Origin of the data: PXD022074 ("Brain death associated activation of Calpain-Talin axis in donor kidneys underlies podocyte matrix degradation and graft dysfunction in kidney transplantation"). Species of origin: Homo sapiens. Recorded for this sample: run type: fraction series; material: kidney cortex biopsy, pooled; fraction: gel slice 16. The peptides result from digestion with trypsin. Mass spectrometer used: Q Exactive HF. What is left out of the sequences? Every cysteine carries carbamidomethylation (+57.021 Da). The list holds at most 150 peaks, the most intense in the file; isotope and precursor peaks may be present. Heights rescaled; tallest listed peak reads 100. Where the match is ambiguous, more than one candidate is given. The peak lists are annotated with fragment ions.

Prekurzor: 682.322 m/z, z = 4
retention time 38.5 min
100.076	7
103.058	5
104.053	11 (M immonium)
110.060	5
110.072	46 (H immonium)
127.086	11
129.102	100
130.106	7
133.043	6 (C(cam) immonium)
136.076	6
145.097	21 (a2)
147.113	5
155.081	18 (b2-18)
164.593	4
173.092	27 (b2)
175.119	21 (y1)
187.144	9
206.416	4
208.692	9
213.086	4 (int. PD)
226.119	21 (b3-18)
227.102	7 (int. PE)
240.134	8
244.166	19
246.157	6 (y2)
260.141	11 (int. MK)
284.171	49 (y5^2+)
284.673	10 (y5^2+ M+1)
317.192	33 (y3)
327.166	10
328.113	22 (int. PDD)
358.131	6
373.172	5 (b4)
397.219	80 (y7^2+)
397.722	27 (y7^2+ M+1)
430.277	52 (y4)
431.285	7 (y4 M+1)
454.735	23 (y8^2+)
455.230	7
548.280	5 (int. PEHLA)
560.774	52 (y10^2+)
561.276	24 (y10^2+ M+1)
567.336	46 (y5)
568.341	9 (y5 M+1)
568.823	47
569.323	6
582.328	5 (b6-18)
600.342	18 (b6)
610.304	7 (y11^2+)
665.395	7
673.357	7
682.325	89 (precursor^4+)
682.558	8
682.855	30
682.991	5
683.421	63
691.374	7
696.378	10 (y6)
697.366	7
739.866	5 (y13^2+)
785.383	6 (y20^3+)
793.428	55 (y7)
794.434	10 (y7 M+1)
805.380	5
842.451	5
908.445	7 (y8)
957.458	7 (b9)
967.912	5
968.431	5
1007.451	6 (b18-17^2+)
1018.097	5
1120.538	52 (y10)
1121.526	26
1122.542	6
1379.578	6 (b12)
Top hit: ATAEKVNQDMCMKVPDDPEHLAAR
Estimated confidence: very high, 99%
Runners-up: n/a
Theoretical neutral mass: 2725.2622 Da; Share of listed intensity explained: 66%; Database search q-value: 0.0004; Protein: Lambda-crystallin homolog (CRYL1, Q9Y2S2); Location: 275-298; Neutral mass: 2725.259 Da; Order taken from the database: A1-T2, A3-E4, K5-V6, N7-D9, M10-C11, P15-D16